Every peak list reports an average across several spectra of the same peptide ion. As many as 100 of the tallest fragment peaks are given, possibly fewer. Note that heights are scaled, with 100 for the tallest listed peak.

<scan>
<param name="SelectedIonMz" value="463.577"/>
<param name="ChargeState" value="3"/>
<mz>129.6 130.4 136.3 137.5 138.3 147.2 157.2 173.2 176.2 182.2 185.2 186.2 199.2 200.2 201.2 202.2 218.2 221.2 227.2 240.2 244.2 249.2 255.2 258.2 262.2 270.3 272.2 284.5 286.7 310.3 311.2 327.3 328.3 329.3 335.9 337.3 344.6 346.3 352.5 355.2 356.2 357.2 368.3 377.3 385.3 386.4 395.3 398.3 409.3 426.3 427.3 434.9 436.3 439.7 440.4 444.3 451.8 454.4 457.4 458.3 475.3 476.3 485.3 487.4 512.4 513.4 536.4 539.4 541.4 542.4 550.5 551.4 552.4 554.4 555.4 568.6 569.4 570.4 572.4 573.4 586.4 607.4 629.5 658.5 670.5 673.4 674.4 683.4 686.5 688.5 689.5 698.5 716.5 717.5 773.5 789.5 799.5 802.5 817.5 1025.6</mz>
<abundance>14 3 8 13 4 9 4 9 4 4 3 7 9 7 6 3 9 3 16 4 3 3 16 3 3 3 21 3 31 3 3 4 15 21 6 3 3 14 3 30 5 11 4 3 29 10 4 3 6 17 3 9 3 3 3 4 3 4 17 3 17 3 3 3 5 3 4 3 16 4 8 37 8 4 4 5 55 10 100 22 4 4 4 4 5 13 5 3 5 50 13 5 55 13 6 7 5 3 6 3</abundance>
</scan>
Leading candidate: DRLPSFTPEQAK
How sure: 0.99
Theoretical neutral mass: 1387.7096 Da
Share of listed intensity explained: 58%
Cleavages seen: 9 of 11
Stretches of unproven order: D1-R2, P4-S5
Peak identities: 572.4: y5, 569.4: b5, 716.5: b6, 551.4: b5-H2O, 286.7: y5++, 385.3: b3, 573.4: y5 isotope, 329.3: y3-NH3, 272.2: b2, 475.3: y4, 541.4: a5, 255.2: b2-NH3, 328.3: y3-H2O or y6-H2O++, 346.3: y3, 717.5: b6 isotope, 673.4: y6, 357.2: a3, 570.4: b5 isotope, 386.4: b3 isotope, 147.2: y1, 218.2: y2, 550.5: y10-H2O++, 817.5: b7, 409.3: b7++, 698.5: b6-H2O, 674.4: y6 isotope, 799.5: b7-H2O, 554.4: y5-H2O, 368.3: b3-NH3, 244.2: a2, 337.3: y6++, 476.3: y4 isotope

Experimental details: Taxonomy: Zea mays. Fragment ions were generated by HCD. Fragment masses are of low resolution, good to about 0.5 m/z.